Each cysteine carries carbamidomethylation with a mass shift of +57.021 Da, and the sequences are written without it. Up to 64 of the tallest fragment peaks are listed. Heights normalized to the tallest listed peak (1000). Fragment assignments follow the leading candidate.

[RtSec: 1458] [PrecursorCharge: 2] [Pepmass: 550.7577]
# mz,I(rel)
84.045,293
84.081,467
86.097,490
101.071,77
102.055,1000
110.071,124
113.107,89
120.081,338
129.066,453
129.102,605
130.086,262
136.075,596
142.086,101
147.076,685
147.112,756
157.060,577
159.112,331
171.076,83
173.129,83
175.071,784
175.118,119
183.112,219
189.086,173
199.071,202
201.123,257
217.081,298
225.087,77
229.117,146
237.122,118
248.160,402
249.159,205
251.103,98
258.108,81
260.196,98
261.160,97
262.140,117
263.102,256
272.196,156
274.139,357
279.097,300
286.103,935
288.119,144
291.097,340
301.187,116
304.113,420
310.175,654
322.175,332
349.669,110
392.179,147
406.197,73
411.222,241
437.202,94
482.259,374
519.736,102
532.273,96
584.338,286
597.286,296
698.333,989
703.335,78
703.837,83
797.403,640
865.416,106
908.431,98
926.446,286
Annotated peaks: 84.045 (imm E-H2O), 84.081 (imm K-NH3), 102.055 (imm E), 129.102 (y1-H2O), 130.086 (y1-NH3), 136.075 (imm Y), 147.076 (a2), 147.112 (y1), 157.060 (b2-H2O), 173.129 (internal VT-CO), 175.071 (b2), 183.112 (internal VT-H2O), 189.086 (internal SE-CO), 199.071 (internal SE-H2O), 201.123 (internal VT), 217.081 (internal SE), 229.117 (internal EV), 248.160 (y2), 286.103 (b3-H2O), 288.119 (internal TDA), 304.113 (b3), 349.669 (y6++), 411.222 (y3), 482.259 (y4), 597.286 (y5), 698.333 (y6), 797.403 (y7), 908.431 (y8-H2O), 926.446 (y8)
Interpretation: SSEVTDAYTK (99%)
PTMs: none
Elemental formula: C46H73N11O20
Calculated monoisotopic mass: 1099.5033 Da
Error: -2.3 ppm
Backbone bonds with an ion: 8 of 9
Precursor neutral mass: 1099.501 Da

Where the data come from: Taxonomy: Homo sapiens. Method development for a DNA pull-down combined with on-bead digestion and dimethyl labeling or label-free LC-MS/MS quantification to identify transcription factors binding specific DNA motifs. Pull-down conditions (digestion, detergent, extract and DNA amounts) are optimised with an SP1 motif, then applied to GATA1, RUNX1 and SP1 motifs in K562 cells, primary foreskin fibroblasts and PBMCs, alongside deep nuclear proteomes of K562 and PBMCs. Enzymatic digestion was performed using trypsin. For these spectra the fragmentation method was HCD.